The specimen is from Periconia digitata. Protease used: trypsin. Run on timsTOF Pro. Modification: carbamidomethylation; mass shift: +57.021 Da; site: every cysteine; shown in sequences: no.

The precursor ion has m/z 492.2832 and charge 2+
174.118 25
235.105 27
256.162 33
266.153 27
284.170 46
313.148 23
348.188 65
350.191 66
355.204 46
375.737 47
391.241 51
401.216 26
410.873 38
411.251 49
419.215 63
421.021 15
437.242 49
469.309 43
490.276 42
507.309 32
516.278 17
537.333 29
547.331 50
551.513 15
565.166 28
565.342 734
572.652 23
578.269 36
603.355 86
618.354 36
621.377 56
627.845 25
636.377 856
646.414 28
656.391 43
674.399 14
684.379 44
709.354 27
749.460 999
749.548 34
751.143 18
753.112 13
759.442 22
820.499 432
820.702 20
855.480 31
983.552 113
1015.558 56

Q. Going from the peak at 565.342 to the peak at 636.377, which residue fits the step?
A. The peaks are 71.035 apart, matching alanine (A) with residue mass 71.037.

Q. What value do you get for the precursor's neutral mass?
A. 982.552 Da, where the mass equals 2 times (m/z − 1.00728).

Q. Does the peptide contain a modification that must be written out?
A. No, none to report.

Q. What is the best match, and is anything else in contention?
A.
1. YALAPIAHK	99%

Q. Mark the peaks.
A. {"235.11": "b2", "256.16": "int ALA", "284.17": "y2", "348.19": "b3", "355.20": "y3", "401.22": "b4-H2O", "516.28": "b5", "565.34": "y5", "636.38": "y6", "749.46": "y7", "820.50": "y8", "983.55": "p"}

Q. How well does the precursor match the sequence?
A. The error is -8.3 ppm relative to the theoretical m/z of 492.2873.

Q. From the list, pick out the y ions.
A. y2, y3, y5, y6, y7 and y8.

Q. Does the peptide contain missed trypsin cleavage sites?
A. Zero.

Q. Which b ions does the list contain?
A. b2, b3 and b5.